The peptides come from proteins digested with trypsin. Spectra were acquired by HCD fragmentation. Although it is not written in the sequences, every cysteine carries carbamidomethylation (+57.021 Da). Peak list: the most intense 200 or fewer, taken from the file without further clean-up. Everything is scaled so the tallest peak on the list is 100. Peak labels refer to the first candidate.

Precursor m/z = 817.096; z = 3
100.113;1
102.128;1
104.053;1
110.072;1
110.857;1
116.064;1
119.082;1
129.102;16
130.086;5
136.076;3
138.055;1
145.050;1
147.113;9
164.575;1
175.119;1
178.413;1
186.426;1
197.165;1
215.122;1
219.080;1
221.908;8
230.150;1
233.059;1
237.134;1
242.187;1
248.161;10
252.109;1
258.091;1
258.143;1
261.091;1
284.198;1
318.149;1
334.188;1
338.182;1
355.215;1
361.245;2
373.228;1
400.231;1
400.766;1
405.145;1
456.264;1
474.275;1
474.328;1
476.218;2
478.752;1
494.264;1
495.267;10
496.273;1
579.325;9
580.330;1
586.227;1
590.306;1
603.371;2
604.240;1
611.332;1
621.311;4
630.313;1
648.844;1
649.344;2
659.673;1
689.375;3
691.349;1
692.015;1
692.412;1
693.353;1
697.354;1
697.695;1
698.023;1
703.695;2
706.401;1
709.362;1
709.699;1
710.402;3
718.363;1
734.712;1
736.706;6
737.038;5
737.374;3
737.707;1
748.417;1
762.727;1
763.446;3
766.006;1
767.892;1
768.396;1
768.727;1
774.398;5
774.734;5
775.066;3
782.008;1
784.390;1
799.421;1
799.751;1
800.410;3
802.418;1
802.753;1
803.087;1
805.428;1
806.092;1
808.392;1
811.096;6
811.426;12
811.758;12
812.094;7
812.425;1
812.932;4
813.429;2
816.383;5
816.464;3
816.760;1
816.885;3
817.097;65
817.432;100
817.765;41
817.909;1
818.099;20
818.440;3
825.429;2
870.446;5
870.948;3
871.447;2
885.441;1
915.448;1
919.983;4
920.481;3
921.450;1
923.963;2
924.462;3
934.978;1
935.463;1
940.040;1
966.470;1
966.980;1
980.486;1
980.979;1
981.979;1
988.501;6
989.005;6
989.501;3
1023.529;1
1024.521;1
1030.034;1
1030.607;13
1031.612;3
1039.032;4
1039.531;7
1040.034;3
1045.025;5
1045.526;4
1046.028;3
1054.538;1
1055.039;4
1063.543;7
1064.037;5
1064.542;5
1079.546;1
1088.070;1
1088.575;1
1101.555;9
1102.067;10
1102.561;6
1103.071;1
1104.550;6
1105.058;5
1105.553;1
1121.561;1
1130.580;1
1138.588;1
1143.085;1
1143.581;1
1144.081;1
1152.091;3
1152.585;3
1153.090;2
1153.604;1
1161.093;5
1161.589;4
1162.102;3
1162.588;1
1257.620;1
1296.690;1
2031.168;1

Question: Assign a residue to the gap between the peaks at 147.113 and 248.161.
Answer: Delta = 101.048; match: threonine (T) (residue mass 101.048).

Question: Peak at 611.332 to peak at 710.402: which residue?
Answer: The match is valine (V): gap 99.070, residue mass 99.068.

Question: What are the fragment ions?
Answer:
104.053,M immonium
110.072,H immonium
129.102,y1-H2O
130.086,y1-NH3
136.076,Y immonium
147.113,y1
230.150,y2-H2O
237.134,int(HV)
242.187,b2
248.161,y2
338.182,int(THV)
355.215,b3-H2O
361.245,y3
373.228,b3
456.264,b4-H2O
474.275,b4
474.328,y4
603.371,y5
611.332,b5
648.844,y11²⁺
710.402,b6
736.706,y19³⁺
737.038,y19³⁺ M+1
737.374,y19³⁺ M+2
737.707,y19³⁺ M+3
774.398,y20³⁺
774.734,y20³⁺ M+1
775.066,y20³⁺ M+2
811.096,prec-H2O³⁺
811.426,prec-NH3³⁺
811.758,prec-NH3³⁺ M+1
812.094,prec-NH3³⁺ M+2
812.425,prec-NH3³⁺ M+3
812.932,y14²⁺
813.429,y14²⁺ M+1
817.097,prec³⁺
817.432,prec³⁺ M+1
817.765,prec³⁺ M+2
818.099,prec³⁺ M+3
825.429,b7
870.446,y15²⁺
870.948,y15²⁺ M+1
871.447,y15²⁺ M+2
915.448,b16-NH3²⁺
919.983,y16²⁺
920.481,y16²⁺ M+1
923.963,b16²⁺
924.462,b16²⁺ M+1
988.501,y17²⁺
989.005,y17²⁺ M+1
989.501,y17²⁺ M+2
1030.034,y18-H2O²⁺
1039.032,y18²⁺
1039.531,y18²⁺ M+1
1040.034,y18²⁺ M+2
1045.025,b18²⁺
1045.526,b18²⁺ M+1
1046.028,b18²⁺ M+2
1101.555,b19²⁺
1104.550,y19²⁺
1105.058,y19²⁺ M+1
1105.553,y19²⁺ M+2
1143.085,b20-H2O²⁺
1143.581,b20-H2O²⁺ M+1
1144.081,b20-H2O²⁺ M+2
1152.091,b20²⁺
1152.585,b20²⁺ M+1
1153.090,b20²⁺ M+2
1161.093,y20²⁺
1161.589,y20²⁺ M+1
1296.690,y11

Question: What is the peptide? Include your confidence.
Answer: KLMTHVDKAEGTTYRDELLTK
Conf.: 99%